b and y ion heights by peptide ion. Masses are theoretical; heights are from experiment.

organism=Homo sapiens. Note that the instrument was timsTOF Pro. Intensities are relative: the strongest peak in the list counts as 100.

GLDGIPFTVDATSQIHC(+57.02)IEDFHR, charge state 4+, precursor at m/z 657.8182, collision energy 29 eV
312.178 10 y2
343.161 57 b4
456.245 93 b5
459.246 38 y3
574.273 74 y4
677.820 67 y10 2+
700.366 10 b7
703.316 36 y5
721.336 24 y11 2+
771.860 76 y12 2+
807.378 10 y13 2+
816.400 15 y6
864.892 55 y14 2+
914.426 80 y15 2+
964.950 44 y16 2+
976.431 25 y7
1038.484 100 y17 2+
1087.010 31 y18 2+
1113.489 26 y8
1226.573 20 y9

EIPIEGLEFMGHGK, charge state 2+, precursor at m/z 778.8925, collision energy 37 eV
243.134 99 b2
340.187 94 b3
341.193 55 y3
398.215 55 y4
453.271 27 b4
529.255 37 y5
582.313 14 b5
639.335 29 b6
676.324 69 y6
752.419 47 b7
805.366 58 y7
918.450 72 y8
975.472 88 y9
1028.530 38 b9
1104.514 100 y10
1217.598 60 y11
1314.651 59 y12

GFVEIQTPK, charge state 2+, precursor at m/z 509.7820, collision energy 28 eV
244.166 23 y2
304.166 52 b3
345.213 100 y3
473.272 44 y4
546.292 44 b5
586.356 75 y5
715.398 65 y6
775.398 44 b7
814.467 40 y7

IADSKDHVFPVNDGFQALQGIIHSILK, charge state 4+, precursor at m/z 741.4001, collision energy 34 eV
433.722 47 b8 2+
504.814 100 y9 2+
507.256 26 b9 2+
561.356 74 y10 2+
710.456 12 y6
767.368 36 b7
823.540 40 y7
877.483 32 y16 2+
880.561 36 y8
975.544 38 y18 2+
1008.620 34 y9
1013.505 89 b9
1049.078 21 y19 2+

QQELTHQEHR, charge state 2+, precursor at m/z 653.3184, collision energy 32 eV
312.178 73 y2
441.220 100 y3
569.279 69 y4
706.338 44 y5
807.386 60 y6
1049.512 73 y8
1131.518 27 b9

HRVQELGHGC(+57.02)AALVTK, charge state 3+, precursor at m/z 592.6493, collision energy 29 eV
248.160 28 y2
294.167 28 b2
325.672 37 b5 2+
347.229 19 y3
382.214 61 b6 2+
410.725 74 b7 2+
478.753 47 y9 2+
479.254 45 b8 2+
507.263 43 y10 2+
507.765 74 b9 2+
521.294 11 b4
531.350 19 y5
587.780 30 b10 2+
602.387 8 y6
623.299 34 b11 2+
628.327 36 y12 2+
650.337 34 b5
658.817 39 b12 2+
715.359 100 b13 2+
762.418 38 y7
763.421 28 b6
764.894 84 b14 2+
815.418 87 b15 2+
819.439 22 y8
820.442 50 b7
957.501 25 b8
1013.520 8 y10
1316.628 18 b12

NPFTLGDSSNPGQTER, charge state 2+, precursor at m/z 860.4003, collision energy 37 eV
359.171 46 b3
405.209 26 y3
573.303 52 b5
630.325 27 b6
687.342 100 y6
745.352 26 b7
801.385 58 y7
832.384 11 b8
975.449 69 y9
1090.476 11 y10
1147.497 59 y11
1260.582 44 y12
1315.591 11 b13
1361.629 12 y13
1508.698 43 y14

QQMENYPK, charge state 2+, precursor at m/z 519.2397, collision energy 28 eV
244.166 100 y2
257.124 42 b2
388.165 47 b3
407.229 98 y3
521.272 42 y4
650.314 67 y5
781.355 72 y6
891.367 26 b7
909.413 42 y7

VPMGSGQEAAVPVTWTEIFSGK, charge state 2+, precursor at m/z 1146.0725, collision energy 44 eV
328.169 24 b3
438.235 62 y4
928.419 30 b10
967.488 54 y8
1027.488 54 b11
1223.609 100 b13
1264.657 57 y11
1363.726 86 y12

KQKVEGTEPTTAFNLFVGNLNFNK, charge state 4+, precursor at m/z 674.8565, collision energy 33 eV
261.156 63 y2
375.201 44 y6 2+
403.711 7 y7 2+
408.224 32 y3
453.246 18 y8 2+
484.324 37 b4
522.267 52 y4
526.780 29 y9 2+
549.793 11 b10 2+
600.317 45 b11 2+
613.367 19 b5
635.351 33 y5
635.836 26 b12 2+
709.370 8 b13 2+
749.394 16 y6
749.396 31 y13 2+
766.391 60 b14 2+
771.436 37 b7
806.416 55 y7
822.933 48 b15 2+
850.444 17 y15 2+
896.467 67 b16 2+
900.479 48 b8
905.484 100 y8
1052.552 31 y9
1098.579 19 b10
1165.636 67 y10
1279.679 24 y11
1417.732 41 b13
1426.748 8 y12

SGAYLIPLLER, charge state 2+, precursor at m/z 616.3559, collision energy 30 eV
379.161 32 b4
417.246 42 y3
492.245 41 b5
530.330 35 y4
605.329 20 b6
627.382 100 y5
740.466 21 y6
815.466 14 b8
853.551 31 y7
1016.614 58 y8
1087.651 18 y9

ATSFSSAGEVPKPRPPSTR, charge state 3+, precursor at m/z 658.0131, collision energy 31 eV
494.225 54 b5
518.307 39 y9 2+
557.304 11 y5
567.841 64 y10 2+
652.294 77 b7
660.873 100 y12 2+
696.391 57 y13 2+
739.907 39 y14 2+
783.423 60 y15 2+
805.420 22 b16 2+
856.958 30 y16 2+
900.474 80 y17 2+

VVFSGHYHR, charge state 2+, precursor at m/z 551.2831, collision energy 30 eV
312.178 17 y2
475.241 84 y3
612.300 29 y4
627.325 9 b6
669.322 65 y5
756.354 100 y6
903.422 78 y7
927.447 32 b8
1002.490 68 y8

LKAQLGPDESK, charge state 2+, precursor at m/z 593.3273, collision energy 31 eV
313.223 57 b3
363.187 21 y3
441.282 27 b4
478.214 30 y4
554.366 24 b5
575.267 91 y5
632.289 69 y6
745.373 59 y7
823.467 21 b8
873.431 18 y8
944.468 100 y9
952.510 10 b9
1072.563 21 y10